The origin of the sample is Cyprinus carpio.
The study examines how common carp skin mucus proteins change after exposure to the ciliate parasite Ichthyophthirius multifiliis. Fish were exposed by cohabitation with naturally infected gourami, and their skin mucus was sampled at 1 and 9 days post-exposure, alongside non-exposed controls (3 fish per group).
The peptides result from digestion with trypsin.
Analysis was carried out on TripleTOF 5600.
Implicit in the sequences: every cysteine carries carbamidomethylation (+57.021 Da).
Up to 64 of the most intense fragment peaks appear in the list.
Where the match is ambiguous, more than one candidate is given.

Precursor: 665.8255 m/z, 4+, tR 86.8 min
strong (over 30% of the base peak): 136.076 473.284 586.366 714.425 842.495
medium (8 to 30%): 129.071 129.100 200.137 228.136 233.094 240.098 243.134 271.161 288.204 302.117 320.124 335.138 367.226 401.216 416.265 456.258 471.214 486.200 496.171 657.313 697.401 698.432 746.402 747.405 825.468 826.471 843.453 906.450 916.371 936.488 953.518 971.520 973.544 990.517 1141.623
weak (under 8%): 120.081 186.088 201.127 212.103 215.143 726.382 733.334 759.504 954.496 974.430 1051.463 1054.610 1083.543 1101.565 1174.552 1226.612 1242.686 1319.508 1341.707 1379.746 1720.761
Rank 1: YSSMLNGYQM[Oxidation]QVTGLEQQLGQLR
How sure: 55%
Next best: YSSM[Oxidation]LNGYQMQVTGLEQQLGQLR, probability 45%
Peaks accounted for for the first candidate: 288.20 (y2), 416.27 (y3), 473.28 (y4), 586.37 (y5), 714.43 (y6), 842.50 (y7), 971.52 (y8), 1141.62 (y10), 1242.69 (y11), 954.50 (y16 2+), 916.37 (b8), 456.26 (y4-NH3), 697.40 (y6-NH3), 825.47 (y7-NH3), 953.52 (y8-H2O), 233.09 (b2-H2O), 320.12 (b3-H2O), 186.09 (int GQ), 228.14 (int LN), 243.13 (int LE), 335.14 (int NGY), 136.08 (imm(Y))